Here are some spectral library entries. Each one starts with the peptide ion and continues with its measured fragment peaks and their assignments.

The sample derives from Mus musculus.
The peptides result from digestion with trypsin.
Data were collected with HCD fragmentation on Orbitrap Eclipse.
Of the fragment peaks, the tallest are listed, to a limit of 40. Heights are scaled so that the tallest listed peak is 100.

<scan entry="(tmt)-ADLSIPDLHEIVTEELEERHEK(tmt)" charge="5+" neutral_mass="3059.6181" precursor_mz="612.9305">
<mz>110.07 120.08 181.57 213.09 230.17 248.18 251.15 267.11 376.28 380.19 416.23 435.23 463.23 464.26 466.30 505.32 528.78 529.32 579.38 585.33 588.35 592.27 598.34 616.35 620.36 642.38 649.85 660.85 670.02 705.36 714.37 714.87 729.43 764.89 814.43 814.93 870.97 871.47 935.49 941.51</mz>
<intensity>46 16 22 26 41 9 11 18 32 19 75 11 13 19 12 11 20 50 12 26 15 27 50 100 17 14 27 18 9 16 13 14 16 30 18 21 18 23 32 15</intensity>
<ann>"imm. H" "" "" "int PD" "tag ion" "" "int LH" "int HE" "y1" "int LHE" "b2" "" "int PDLH" "y5^2" "" "y2" "y6^2" "b3" "" "y7^2" "a4" "int PDLHE" "b4-H2O" "b4" "" "y3" "y8^2" "b10^2" "" "y9-H2O^2" "y9^2" "y9^2+i" "b5" "y10^2" "y11^2" "y11^2+i" "y12^2" "y12^2+i" "y13^2" "b7"</ann>
</scan>
Confidence: very high

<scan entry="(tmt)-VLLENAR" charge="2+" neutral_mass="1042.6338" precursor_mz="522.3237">
<mz>110.07 120.08 136.08 158.09 175.12 188.16 199.18 227.18 229.13 230.17 246.16 248.18 301.24 326.15 329.24 343.17 357.18 360.20 367.23 376.28 414.33 442.32 481.27 489.24 527.41 555.41 602.33 656.45 684.45 713.36 715.41 735.38 798.49 814.48 868.49 871.50 885.51 886.51 888.52 889.52</mz>
<intensity>15 16 12 27 63 7 8 8 12 100 11 10 37 9 55 17 9 30 8 9 7 76 8 8 7 55 14 9 55 8 43 7 31 19 9 9 42 55 45 46</intensity>
<ann>"" "" "" "y1-NH3" "y1" "" "int LL-CO" "int LL" "y2-NH3" "tag ion" "y2" "" "a1" "" "b1" "y3-NH3" "" "y3" "" "" "a2" "b2" "" "y4" "a3" "b3" "y5" "a4" "b4" "" "y6" "" "b5" "" "" "" "" "" "" ""</ann>
</scan>
Confidence: very high

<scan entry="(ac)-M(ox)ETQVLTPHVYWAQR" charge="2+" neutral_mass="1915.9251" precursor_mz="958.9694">
<mz>110.07 159.09 166.06 167.08 175.12 181.58 185.09 190.05 195.08 207.12 209.14 213.09 230.11 230.17 235.12 237.13 255.10 301.24 319.10 323.13 329.24 334.19 338.13 341.15 356.15 359.16 374.21 376.28 402.13 420.14 428.19 560.29 723.36 822.43 1056.54 1057.54 1158.59 1270.67 1271.67 1370.74</mz>
<intensity>30 9 9 10 22 17 18 100 14 17 12 27 25 69 79 12 22 10 19 10 12 21 16 18 10 9 10 17 21 15 9 12 19 11 27 44 11 10 22 9</intensity>
<ann>"imm. H" "imm. W" "" "" "y1" "" "" "b1" "" "" "" "" "" "" "" "" "b2-CH4SO" "" "b2" "" "" "int PHV" "" "int ETQ-H2O" "b3-CH4SO" "int ETQ" "y3" "" "b3-H2O" "b3" "" "y4" "y5" "y6" "y8" "" "" "y10" "" ""</ann>
</scan>
Confidence: very high

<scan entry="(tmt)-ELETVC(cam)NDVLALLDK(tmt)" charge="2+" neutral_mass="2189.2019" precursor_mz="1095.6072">
<mz>133.04 173.15 176.16 181.57 181.58 186.15 188.16 230.17 275.08 329.14 331.22 359.21 373.08 376.28 390.11 444.15 444.30 472.30 489.18 491.30 573.34 601.34 604.39 658.36 674.39 684.38 702.39 717.47 773.46 783.44 788.51 801.45 901.59 962.49 1173.54 1190.55 1191.55 1289.62 1290.62 1403.70</mz>
<intensity>4 6 5 27 4 5 10 100 4 4 27 62 5 46 19 3 12 23 7 12 12 49 11 7 12 11 33 8 6 5 7 14 5 3 4 20 21 4 6 3</intensity>
<ann>"imm. C(cam)" "" "" "" "" "" "" "tag ion" "int C(cam)N" "int NDV" "a1" "b1" "" "y1" "int C(cam)ND" "" "a2" "b2" "int VC(cam)ND" "y2" "a3" "b3" "y3" "" "a4" "b4-H2O" "b4" "y4" "a5" "b5-H2O" "y5" "b5" "y6" "" "b8-NH3" "b8" "b8+i" "b9" "b9+i" ""</ann>
</scan>
Confidence: very high